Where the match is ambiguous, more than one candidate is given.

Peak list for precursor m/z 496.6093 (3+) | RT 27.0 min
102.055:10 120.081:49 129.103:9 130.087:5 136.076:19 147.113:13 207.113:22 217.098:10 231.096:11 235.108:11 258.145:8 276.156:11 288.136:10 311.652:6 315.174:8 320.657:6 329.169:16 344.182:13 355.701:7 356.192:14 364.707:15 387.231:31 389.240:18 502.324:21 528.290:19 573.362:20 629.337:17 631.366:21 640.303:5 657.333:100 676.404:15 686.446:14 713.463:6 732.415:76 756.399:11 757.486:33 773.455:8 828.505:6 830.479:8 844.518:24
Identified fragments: 147.113 (y1 +K) | 276.156 (y2 +E) | 389.240 (y3 +L) | 502.324 (y4 +I) | 631.366 (y5 +E) | 732.415 (y6 +T) | 528.290 (b5) | 657.333 (b6 +E) | 329.169 (b6(2+)) | 756.399 (b7 +V) | 129.103 (y1-18) | 130.087 (y1-17) | 258.145 (y2-18) | 640.303 (b6-17) | 320.657 (b6-17(2+)) | 629.337 (a6) | 231.096 (internal TE) | 344.182 (internal TEI) | 102.055 (immonium E)
Proposed sequence: SGRLNEVTEILEK
How sure: almost certain, 99%
Modifications: none | Chemical formula: C63H110N18O23 | Precursor error: +4.7 ppm | Bond coverage: 8 of 12 | Taxon: Methanococcus maripaludis
Further peaks fit a co-eluting peptide: FSAIVEVVK [z=2] - 235.108 (b2) | 573.362 (y5) | 686.446 (y6) | 757.486 (y7) | 844.518 (y8)

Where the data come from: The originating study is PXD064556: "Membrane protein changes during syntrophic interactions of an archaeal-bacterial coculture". Organisms in this study: Nitratidesulfovibrio vulgaris str. Hildenborough and Methanococcus maripaludis S2. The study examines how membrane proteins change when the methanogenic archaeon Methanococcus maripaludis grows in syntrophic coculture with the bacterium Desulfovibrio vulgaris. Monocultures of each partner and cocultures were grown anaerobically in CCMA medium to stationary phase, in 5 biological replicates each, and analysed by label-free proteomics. The digest was prepared with trypsin. Setup: Orbitrap Exploris 480, HCD.